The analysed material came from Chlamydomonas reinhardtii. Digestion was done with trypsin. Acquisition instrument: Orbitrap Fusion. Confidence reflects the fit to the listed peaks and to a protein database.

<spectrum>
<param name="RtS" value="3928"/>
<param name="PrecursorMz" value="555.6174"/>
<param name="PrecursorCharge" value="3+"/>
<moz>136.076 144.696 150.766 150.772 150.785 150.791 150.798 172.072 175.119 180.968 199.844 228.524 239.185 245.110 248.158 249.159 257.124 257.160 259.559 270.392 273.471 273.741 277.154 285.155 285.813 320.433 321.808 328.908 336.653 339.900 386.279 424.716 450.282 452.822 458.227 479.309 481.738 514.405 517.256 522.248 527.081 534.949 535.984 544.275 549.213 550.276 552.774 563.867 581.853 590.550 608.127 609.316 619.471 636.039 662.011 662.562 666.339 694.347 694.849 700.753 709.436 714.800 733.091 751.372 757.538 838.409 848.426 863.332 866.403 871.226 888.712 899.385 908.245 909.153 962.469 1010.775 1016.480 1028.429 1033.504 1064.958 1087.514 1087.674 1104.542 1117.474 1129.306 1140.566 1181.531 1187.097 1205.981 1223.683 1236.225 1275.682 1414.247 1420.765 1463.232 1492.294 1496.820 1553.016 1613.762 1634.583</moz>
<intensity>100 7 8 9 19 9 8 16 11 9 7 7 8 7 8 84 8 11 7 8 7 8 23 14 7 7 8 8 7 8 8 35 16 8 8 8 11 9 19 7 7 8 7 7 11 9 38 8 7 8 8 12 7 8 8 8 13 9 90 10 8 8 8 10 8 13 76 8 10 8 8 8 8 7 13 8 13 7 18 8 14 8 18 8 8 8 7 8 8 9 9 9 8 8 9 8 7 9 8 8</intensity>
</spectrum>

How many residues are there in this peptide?
15 residues.

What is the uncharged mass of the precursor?
(m/z − 1.00728) × 3 = 1663.830 Da.

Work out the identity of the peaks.
175.119 is y1, 450.282 is y3, 694.347 is y5, 751.372 is y6, 848.426 is y7, 424.716 is y7(2+), 962.469 is y8, 481.738 is y8(2+), 1033.504 is y9, 517.256 is y9(2+), 1104.542 is y10, 552.774 is y10(2+), 609.316 is y11(2+), 666.339 is y12(2+), 694.849 is y13(2+), 277.154 is b2, 1016.480 is y9-NH3, 1087.514 is y10-NH3, 544.275 is b5-NH3, 249.159 is a2, 172.072 is int(GN), 257.124 is int(AAN), 285.155 is int(LGN), 136.076 is Imm-Y

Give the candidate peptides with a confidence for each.
#1 YLGNIAANPGEDKFR	very high

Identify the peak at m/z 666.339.
At m/z 666.339 the ion is y12(2+), which denotes the last 12 residues (NIAANPGEDKFR), charge 2+.